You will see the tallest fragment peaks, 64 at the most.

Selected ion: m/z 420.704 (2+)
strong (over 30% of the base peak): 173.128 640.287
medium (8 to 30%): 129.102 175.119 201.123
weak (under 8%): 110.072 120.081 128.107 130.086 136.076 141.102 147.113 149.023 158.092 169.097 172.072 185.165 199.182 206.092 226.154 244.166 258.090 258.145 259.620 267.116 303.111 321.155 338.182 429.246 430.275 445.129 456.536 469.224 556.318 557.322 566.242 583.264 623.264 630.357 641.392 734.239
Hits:
#1 SLGNMYR (0.99)
Formula: C35H57N11O11S
From protein: CDK5 regulatory subunit-associated protein 2 (CDK5RAP2, Q96SN8)
Position in protein: 947-953
Taxon: Homo sapiens
Peak annotations: 175.119 is y1, 338.182 is y2, 469.224 is y3, 583.264 is y4, 640.287 is y5, 201.123 is b2, 258.145 is b3, 158.092 is y1-NH3, 321.155 is y2-NH3, 566.242 is y4-NH3, 623.264 is y5-NH3, 173.128 is a2, 172.072 is int GN, 303.111 is int GNM, 136.076 is imm(Y)

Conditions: The biological material was derived from Homo sapiens. The proteins had been digested by trypsin. Acquired with HCD fragmentation.